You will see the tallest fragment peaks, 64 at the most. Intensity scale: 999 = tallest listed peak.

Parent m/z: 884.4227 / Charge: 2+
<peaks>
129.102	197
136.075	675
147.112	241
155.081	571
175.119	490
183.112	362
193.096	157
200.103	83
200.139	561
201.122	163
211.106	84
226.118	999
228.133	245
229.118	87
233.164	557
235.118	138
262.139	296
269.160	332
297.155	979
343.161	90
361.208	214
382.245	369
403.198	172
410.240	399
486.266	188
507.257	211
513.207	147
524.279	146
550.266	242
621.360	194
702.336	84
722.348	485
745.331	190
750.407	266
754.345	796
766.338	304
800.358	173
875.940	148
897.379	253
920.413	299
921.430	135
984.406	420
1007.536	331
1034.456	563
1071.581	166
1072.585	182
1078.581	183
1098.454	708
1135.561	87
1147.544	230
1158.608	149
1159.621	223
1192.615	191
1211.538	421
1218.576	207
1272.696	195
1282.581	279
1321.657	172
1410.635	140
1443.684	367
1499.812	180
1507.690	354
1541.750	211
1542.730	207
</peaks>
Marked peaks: y1 at 175.119; y4 at 550.266; y6 at 766.338; y7 at 897.379; y8 at 984.406; y9 at 1098.454; y10 at 1211.538; y11 at 1282.581; y13 at 1410.635; y14 at 1507.690; y14++ at 754.345; b5 at 486.266; b12 at 1218.576; y6-CH4SO at 702.336; y8-CH4SO at 920.413; y9-CH4SO at 1034.456; y10-CH4SO at 1147.544; y14-CH4SO at 1443.684; y14-CH4SO++ at 722.348; a2 at 233.164; internal-GAA at 200.103; internal-PGA at 226.118; internal-PGAA at 297.155; internal-PGAAL at 410.240; internal-PGAALN at 524.279
Suggested sequence: FIPGAALNSMTDM[Oxidation]LDR
P(correct): 99%
Mods: oxidation on M13
Elemental formula: C75H122N20O25S2
Precursor mass error: -1.3 ppm
Matched intensity: 53%
Cleavages seen: 10 of 15
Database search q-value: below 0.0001
Organism: Mus musculus

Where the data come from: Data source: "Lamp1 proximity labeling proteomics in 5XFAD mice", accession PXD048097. The sample comes from Mus musculus. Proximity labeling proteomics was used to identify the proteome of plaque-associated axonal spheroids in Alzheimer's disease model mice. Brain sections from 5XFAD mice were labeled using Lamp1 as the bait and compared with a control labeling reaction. The proteins had been digested by trypsin. Instrument = Q Exactive; fragmentation = HCD.